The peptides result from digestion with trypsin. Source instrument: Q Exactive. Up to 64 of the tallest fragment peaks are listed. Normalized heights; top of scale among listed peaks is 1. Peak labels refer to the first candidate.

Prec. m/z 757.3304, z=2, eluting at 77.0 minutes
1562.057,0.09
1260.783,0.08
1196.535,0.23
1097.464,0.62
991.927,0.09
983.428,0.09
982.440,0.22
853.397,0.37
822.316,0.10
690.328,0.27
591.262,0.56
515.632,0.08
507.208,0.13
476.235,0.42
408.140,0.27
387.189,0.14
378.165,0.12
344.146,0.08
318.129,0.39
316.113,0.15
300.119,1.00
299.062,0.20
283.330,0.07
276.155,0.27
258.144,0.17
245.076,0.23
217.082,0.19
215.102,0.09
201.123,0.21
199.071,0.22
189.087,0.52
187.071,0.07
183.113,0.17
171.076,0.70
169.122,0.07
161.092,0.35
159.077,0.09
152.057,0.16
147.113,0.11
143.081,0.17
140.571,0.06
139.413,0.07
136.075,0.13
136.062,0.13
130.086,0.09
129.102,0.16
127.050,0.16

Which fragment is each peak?
* 300.119 = b3-H2O
* 171.076 = b2-H2O
* 1097.464 = y9
* 591.262 = y5
* 189.087 = b2
* 476.235 = y4
* 318.129 = b3
* 853.397 = y7
* 161.092 = a2
* 408.140 = DEY internal
* 276.155 = y2
* 690.328 = y6
* 1196.535 = y10
* 245.076 = DE internal
* 982.440 = y8
* 199.071 = SE-H2O internal
* 217.082 = SE internal
* 258.144 = y2-H2O
* 129.102 = y1-H2O
* 316.113 = DAE internal
* 387.189 = y3-H2O
* 507.208 = VDEY internal
* 136.075 = imm. Y
* 378.165 = YVD internal
* 147.113 = y1
* 130.086 = y1-NH3
* 215.102 = VD internal
* 159.077 = DA-CO internal
* 344.146 = EVD internal
* 187.071 = DA internal

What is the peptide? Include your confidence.
- TSEVDEYVDAEEK (99%)

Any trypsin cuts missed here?
Missed cleavages: none.